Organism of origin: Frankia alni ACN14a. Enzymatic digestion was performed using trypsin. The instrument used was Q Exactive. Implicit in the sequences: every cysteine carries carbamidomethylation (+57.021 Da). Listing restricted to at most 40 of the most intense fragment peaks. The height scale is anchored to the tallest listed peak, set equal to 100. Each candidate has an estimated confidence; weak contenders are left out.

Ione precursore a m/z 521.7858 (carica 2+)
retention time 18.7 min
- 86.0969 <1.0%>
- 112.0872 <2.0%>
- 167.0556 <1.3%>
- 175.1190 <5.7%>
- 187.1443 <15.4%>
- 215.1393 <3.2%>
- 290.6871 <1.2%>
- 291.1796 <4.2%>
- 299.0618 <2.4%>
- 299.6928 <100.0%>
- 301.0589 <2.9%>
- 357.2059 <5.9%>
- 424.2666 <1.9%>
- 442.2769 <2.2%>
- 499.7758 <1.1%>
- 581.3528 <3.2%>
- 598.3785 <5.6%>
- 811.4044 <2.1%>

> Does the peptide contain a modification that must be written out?
Nope.

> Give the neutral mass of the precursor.
1041.557 Da [(m/z − 1.00728) × 2].

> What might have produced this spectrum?
TIDDPGLRR
Match confidence: 99%

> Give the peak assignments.
86.0969 = imm. L/I; 112.0872 = imm. R-NH3; 175.1190 = y1; 187.1443 = a2; 215.1393 = b2; 291.1796 = y5-NH3^2; 299.6928 = y5^2; 357.2059 = y6^2; 424.2666 = int(PGLR); 581.3528 = y5-NH3; 598.3785 = y5; 811.4044 = y7-NH3

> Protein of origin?
Citrate synthase (gltA, Q0RUE9), residues 156 to 164.